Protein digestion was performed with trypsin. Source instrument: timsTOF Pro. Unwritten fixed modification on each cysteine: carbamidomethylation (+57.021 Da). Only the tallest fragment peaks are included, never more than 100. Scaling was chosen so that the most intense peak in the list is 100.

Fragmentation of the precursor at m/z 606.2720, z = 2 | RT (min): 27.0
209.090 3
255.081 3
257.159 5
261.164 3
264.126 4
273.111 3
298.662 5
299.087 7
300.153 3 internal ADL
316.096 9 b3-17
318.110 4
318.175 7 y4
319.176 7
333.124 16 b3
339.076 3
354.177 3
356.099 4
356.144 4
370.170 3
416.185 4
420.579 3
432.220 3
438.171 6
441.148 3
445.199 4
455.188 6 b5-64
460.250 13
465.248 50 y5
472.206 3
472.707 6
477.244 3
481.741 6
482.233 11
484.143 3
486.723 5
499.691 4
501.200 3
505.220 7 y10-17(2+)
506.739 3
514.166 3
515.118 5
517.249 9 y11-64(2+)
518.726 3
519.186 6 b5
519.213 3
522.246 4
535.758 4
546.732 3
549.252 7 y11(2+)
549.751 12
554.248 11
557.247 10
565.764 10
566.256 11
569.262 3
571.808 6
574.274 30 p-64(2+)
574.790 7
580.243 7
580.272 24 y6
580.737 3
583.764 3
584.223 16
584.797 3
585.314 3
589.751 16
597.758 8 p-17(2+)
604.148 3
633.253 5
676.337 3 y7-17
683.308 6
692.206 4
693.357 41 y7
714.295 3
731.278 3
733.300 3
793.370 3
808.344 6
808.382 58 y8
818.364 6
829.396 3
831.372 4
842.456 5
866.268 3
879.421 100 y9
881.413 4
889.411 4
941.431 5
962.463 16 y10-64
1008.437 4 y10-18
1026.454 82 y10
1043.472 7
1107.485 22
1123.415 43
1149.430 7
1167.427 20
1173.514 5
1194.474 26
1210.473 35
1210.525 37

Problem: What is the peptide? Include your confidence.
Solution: NAM(+15.99)ADLDFGGGK
Reliability: 0.99

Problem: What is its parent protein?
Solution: Glutamate dehydrogenase/leucine dehydrogenase (CCNA_02164, A0A0H3CBC2), residues 69 to 80.

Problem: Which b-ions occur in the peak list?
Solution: b3 and b5.